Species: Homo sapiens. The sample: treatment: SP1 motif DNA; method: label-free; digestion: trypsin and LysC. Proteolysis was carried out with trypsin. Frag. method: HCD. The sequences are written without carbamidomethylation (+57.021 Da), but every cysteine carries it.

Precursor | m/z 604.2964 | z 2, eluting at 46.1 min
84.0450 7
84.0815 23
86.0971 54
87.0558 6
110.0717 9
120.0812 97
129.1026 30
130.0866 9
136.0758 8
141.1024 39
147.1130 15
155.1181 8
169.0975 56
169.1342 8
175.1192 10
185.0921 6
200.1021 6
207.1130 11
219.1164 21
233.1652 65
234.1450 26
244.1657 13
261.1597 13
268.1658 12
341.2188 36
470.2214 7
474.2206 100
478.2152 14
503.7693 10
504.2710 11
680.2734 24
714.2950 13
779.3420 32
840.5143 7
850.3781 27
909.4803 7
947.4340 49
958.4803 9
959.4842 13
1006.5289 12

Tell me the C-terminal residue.
Lysine (K).

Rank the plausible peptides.
FLPAVSDEN(+0.98)SK, confident

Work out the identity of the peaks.
  84.0450 immonium E-18
  84.0815 immonium K-17
  86.0971 immonium L/I
  120.0812 immonium F
  129.1026 y1-18
  130.0866 y1-17
  141.1024 internal-PA-28
  147.1130 y1
  169.0975 internal-PA
  233.1652 a2
  234.1450 y2
  261.1597 b2
  268.1658 internal-PAV
  470.2214 internal-PAVSD
  474.2206 y9^2
  478.2152 y4
  680.2734 y6
  779.3420 y7
  850.3781 y8
  947.4340 y9